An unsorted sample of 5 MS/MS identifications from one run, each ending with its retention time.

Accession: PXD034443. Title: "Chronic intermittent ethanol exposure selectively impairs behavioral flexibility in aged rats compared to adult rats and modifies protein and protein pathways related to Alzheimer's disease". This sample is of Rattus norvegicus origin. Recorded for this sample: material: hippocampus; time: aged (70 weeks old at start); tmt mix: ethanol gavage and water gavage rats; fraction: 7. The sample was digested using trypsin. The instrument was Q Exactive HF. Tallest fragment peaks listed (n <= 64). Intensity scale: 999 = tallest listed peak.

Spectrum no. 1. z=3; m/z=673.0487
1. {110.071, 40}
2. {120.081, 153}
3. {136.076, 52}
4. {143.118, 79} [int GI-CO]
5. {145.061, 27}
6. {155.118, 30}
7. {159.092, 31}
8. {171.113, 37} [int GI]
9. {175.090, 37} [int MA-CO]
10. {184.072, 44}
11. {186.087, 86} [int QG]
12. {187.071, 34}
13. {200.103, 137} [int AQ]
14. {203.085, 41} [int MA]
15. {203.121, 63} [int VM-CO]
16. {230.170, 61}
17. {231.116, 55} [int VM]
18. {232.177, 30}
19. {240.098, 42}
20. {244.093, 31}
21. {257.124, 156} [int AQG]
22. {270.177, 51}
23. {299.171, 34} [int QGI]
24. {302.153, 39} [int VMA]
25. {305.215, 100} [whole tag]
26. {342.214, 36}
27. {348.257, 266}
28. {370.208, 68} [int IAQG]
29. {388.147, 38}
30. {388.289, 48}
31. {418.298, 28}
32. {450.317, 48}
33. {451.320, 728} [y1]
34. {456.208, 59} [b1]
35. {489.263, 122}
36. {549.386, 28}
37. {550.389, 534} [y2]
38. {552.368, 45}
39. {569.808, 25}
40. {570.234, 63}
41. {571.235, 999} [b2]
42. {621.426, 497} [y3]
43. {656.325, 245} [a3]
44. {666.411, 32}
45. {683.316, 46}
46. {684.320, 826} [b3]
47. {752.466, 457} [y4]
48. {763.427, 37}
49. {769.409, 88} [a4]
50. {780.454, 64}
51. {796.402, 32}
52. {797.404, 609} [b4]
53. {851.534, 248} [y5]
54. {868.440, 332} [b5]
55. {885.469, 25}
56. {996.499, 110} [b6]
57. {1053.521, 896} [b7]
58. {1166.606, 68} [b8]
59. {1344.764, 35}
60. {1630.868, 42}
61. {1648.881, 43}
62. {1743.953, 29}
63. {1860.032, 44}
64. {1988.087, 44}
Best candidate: (+304.21)-C(+47.98)DIIAQGIVMAVK(+304.21)
Probability: 90%
tR = 102.3 min

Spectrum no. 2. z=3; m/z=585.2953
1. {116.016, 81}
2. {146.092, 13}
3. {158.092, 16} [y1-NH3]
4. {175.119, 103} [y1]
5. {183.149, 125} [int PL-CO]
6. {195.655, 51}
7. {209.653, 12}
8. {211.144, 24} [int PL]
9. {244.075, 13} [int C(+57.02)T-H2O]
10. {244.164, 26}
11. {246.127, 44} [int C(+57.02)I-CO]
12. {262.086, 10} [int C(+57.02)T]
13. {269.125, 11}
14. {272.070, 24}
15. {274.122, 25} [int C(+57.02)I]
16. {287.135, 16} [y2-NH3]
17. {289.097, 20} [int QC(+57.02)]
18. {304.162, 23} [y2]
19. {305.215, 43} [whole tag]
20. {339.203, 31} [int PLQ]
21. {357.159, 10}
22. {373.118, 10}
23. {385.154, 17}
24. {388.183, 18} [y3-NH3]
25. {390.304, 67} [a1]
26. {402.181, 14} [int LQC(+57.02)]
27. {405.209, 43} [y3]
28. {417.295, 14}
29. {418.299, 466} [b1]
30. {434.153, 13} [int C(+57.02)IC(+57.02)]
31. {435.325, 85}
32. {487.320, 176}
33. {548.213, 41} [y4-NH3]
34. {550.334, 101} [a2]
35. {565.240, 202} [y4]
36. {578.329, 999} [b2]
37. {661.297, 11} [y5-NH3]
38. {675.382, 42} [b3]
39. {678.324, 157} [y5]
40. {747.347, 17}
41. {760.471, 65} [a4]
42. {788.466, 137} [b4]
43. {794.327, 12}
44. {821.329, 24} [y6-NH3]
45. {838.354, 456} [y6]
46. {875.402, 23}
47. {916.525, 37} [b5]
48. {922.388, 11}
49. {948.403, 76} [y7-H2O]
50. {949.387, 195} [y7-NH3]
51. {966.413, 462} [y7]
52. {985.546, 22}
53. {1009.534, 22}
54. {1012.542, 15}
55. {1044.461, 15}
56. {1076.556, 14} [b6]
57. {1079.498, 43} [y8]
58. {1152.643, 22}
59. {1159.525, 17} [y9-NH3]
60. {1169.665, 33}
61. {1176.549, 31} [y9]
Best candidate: (+304.21)-IC(+57.02)PLQC(+57.02)IC(+57.02)TER
Probability: 99%
tR = 63.4 min

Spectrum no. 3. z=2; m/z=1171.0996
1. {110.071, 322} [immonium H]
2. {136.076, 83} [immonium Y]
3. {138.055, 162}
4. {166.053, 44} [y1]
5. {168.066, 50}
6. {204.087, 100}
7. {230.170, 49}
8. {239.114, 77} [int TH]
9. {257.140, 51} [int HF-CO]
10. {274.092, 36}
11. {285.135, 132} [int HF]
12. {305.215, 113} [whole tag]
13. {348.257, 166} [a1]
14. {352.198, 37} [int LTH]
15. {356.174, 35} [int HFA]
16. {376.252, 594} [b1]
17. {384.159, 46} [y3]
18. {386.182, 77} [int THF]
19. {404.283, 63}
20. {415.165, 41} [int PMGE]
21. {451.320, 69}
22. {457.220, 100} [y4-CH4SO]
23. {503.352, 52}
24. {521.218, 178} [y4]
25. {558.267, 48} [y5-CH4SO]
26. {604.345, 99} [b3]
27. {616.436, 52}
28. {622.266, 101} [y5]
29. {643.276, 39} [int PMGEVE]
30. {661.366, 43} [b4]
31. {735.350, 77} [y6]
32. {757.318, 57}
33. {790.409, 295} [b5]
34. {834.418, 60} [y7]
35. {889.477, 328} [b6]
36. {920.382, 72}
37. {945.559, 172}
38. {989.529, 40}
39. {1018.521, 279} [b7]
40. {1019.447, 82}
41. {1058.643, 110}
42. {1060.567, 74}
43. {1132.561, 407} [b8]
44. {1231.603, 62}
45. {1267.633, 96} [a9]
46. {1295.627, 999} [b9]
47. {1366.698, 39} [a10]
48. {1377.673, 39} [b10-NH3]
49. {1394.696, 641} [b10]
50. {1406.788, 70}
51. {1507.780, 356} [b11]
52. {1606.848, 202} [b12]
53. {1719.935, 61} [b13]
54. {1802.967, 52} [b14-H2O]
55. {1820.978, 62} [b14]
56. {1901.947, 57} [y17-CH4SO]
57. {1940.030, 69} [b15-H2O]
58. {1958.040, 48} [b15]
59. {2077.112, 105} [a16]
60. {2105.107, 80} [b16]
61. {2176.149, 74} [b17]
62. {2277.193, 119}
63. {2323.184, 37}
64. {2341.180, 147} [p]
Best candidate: (+304.21)-APMGEVENYVIVLTHFAM(+15.99)
Probability: 99%
tR = 105.2 min

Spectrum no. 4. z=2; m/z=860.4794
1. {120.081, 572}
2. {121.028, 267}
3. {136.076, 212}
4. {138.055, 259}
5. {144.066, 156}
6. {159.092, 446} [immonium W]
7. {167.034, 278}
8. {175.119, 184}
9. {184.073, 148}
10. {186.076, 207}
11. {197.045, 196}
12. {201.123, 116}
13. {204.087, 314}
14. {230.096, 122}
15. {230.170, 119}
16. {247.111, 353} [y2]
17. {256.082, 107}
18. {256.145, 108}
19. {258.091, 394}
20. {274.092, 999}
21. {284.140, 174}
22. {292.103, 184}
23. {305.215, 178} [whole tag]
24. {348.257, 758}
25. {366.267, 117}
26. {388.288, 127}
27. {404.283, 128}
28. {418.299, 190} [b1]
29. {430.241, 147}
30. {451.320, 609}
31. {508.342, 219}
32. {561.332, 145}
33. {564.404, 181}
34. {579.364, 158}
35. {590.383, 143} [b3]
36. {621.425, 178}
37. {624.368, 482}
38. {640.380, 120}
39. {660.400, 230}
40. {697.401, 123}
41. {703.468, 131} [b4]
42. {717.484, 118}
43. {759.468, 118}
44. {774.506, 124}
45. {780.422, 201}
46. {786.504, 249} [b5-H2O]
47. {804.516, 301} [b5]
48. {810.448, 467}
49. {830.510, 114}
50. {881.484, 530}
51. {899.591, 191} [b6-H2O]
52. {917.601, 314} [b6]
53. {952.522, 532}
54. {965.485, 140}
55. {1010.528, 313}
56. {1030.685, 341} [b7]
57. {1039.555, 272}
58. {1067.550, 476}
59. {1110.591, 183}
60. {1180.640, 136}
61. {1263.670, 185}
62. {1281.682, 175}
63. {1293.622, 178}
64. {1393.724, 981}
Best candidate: (+304.21)-LATLTLLWPC(+57.02)PM
Probability: 99%
tR = 107.9 min

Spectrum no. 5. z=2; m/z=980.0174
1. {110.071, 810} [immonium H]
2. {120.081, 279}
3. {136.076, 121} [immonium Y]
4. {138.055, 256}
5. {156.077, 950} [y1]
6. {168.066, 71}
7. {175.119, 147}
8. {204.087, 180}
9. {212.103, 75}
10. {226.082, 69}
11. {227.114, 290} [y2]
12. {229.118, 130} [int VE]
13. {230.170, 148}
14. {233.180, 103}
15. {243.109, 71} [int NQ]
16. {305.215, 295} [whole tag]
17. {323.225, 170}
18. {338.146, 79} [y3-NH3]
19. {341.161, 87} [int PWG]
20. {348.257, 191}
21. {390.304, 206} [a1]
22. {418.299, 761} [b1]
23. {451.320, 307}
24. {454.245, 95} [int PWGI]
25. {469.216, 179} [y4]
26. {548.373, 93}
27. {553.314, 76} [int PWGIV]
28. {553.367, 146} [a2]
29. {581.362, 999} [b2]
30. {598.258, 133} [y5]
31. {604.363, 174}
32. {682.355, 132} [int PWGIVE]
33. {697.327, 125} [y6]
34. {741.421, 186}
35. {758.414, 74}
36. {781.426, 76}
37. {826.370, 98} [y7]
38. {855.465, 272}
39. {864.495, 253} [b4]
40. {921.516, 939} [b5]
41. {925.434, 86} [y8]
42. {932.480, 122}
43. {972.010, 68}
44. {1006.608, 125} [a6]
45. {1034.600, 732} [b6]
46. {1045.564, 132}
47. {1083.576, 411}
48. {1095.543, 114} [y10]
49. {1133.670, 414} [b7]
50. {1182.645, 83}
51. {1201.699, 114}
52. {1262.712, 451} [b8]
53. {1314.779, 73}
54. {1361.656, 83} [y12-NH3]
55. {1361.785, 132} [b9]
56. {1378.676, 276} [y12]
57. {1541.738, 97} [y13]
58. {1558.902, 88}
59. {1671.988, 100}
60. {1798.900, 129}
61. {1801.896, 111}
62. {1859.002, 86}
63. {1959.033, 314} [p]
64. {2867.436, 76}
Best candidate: (+304.21)-LYPWGIVEVENQAH
Probability: 99%
tR = 90.2 min